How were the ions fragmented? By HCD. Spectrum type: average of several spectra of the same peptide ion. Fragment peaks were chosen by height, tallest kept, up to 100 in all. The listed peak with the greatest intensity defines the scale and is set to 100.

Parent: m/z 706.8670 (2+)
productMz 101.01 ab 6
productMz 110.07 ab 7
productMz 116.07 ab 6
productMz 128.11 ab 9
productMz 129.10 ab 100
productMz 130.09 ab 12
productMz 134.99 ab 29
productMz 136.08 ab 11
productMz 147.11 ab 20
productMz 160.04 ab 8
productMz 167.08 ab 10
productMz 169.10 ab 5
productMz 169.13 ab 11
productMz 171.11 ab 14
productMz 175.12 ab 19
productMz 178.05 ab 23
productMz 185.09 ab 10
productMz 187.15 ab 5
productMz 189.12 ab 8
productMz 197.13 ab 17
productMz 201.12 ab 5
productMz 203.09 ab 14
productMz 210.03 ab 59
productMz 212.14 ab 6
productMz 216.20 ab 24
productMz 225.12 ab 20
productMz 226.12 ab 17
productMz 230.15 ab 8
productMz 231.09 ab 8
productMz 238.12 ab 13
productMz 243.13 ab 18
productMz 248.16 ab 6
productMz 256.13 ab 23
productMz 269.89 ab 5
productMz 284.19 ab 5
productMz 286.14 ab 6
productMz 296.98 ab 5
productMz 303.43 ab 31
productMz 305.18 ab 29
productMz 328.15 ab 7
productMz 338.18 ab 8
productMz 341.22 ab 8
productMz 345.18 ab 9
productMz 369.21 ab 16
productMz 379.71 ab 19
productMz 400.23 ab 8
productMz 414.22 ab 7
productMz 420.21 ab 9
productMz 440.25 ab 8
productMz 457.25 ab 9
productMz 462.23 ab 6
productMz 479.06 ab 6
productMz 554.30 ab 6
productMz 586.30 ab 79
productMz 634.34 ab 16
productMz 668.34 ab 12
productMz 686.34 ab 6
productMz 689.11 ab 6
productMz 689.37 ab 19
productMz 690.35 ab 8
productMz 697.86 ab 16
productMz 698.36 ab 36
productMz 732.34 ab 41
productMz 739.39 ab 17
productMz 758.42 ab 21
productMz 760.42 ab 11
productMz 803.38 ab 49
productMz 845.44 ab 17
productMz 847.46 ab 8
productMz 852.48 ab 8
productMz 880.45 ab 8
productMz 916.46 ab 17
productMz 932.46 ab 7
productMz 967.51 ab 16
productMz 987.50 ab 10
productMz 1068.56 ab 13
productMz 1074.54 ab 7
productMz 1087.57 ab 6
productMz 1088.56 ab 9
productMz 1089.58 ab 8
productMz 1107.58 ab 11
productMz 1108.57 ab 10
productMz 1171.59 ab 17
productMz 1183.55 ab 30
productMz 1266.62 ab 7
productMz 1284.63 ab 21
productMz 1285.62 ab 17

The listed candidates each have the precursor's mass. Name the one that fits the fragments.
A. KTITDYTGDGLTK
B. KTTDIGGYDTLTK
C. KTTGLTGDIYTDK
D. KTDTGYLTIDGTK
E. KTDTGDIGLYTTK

D, KTDTGYLTIDGTK. Matches among the b and y ions: 7 for A, 7 for B, 5 for C, 11 for D and 9 for E.

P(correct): 99%
Peak annotations: 147.11 -> y(1), 248.16 -> y(2), 305.18 -> y(3), 420.21 -> y(4), 634.34 -> y(6), 967.51 -> y(9), 1068.56 -> y(10), 1284.63 -> y(12), 230.15 -> b(2), 345.18 -> b(3), 1266.62 -> b(12), 129.10 -> y(1)-H2O, 130.09 -> y(1)-NH3, 212.14 -> b(2)-H2O, 328.15 -> b(3)-NH3, 697.86 -> p-H2O²⁺, 698.36 -> p-NH3²⁺, 286.14 -> int(IDG), 136.08 -> imm. Y, 1285.62 -> y(12) isotope